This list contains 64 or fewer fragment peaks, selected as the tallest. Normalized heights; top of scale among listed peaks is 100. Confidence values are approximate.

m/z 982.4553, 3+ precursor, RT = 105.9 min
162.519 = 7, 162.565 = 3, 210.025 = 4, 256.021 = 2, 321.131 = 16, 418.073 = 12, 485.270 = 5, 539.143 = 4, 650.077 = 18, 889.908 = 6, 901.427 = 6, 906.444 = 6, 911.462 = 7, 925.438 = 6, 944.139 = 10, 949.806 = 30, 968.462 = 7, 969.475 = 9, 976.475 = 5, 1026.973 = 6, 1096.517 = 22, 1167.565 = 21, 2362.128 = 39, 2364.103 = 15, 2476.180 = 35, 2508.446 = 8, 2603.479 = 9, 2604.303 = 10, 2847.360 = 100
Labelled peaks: y9 (968.462), y11 (1096.517), y12 (1167.565), y18 2+ (911.462), y25 3+ (901.427), b4 (485.270), b15 2+ (889.908), b16 2+ (925.438), y24-H3PO4 (2476.180), y25-H3PO4 (2604.303), precursor-H3PO4 3+ (949.806)
Possible sequences:
  DQKLS[Phospho]ELDDRADALQAGASQFETSAAK [strong, 90%]
Mods: phosphorylation on S5; Monoisotopic mass: 2944.3451 Da; Precursor error: -0.4 ppm; Explained intensity: 36%; Bonds covered: 6 of 26; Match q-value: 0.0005; Measured neutral mass: 2944.344 Da; Order not fixed by the main ion series: D1-Q2, K3-L4, S5-D9, R10-Q15, G17-A18, S19-K27

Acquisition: Sample species: Carassius carassius. Enzyme used for proteolysis: trypsin. The instrument was Q Exactive.